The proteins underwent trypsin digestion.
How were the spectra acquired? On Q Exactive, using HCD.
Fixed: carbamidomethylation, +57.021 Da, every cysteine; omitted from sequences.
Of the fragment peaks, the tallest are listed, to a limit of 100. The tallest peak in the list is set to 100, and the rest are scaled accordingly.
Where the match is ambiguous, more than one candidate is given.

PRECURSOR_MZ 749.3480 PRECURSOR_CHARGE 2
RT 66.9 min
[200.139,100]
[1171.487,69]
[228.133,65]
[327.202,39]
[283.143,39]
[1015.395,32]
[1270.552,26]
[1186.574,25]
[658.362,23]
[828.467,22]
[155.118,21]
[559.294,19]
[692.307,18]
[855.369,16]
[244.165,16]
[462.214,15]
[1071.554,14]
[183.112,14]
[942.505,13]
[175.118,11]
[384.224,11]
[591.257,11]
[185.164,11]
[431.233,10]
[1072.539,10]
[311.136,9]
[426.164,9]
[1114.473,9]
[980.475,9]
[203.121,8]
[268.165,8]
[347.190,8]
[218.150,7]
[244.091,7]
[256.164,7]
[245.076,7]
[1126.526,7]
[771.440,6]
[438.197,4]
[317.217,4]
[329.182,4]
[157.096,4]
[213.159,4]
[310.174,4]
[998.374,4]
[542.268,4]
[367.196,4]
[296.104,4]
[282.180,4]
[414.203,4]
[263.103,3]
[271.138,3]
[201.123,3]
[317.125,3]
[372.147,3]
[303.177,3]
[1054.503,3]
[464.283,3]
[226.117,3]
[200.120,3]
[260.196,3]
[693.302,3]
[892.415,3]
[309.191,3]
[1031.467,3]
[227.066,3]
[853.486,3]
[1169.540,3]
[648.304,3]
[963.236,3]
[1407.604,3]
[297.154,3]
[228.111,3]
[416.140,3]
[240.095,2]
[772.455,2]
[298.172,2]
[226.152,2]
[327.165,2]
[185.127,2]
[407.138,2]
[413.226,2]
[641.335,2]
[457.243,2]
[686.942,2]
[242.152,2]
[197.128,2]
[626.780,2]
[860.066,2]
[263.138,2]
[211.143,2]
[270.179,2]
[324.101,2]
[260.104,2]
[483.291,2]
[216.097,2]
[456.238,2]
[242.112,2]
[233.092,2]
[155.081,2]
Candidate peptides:
1. NLVGVCYTEDEAK	0.99
PTMs: only the fixed ones
Precursor error: -0.2 ppm
Share of listed intensity explained: 54%
Precursor neutral mass: 1496.681 Da
Order not shown by the fragments: N1-L2, A12-K13
What each peak is: 200.139 [a(2)], 1171.487 [y(10)], 228.133 [b(2)], 327.202 [b(3)], 1015.395 [y(8)], 1270.552 [y(11)], 692.307 [y(6)], 855.369 [y(7)], 462.214 [y(4)], 384.224 [b(4)], 591.257 [y(5)], 185.164 [int. LV-CO], 1114.473 [y(9)], 347.190 [y(3)], 218.150 [y(2)], 256.164 [int. VGV], 245.076 [int. ED], 329.182 [y(3)-H2O], 157.096 [int. VG], 213.159 [int. LV], 310.174 [b(3)-NH3], 998.374 [y(8)-NH3], 367.196 [b(4)-NH3], 296.104 [int. CY-CO], 201.123 [y(2)-NH3], 317.125 [int. GVC], 309.191 [b(3)-H2O], 227.066 [int. ED-H2O], 626.780 [y(11)-H2O 2+], 270.179 [int. LVG], 324.101 [int. CY], 260.104 [int. VC], 483.291 [b(5)]
Another precursor seems to contribute: YFDENGLVQQQR, 2+, precursor 748.86. Ions: 175.118 [y(1)], 303.177 [y(2)], 311.136 [b(2)], 426.164 [b(3)], 431.233 [y(3)], 559.294 [y(4)], 658.362 [y(5)], 771.440 [y(6)], 828.467 [y(7)], 942.505 [y(8)], 1071.554 [y(9)], 1186.574 [y(10)]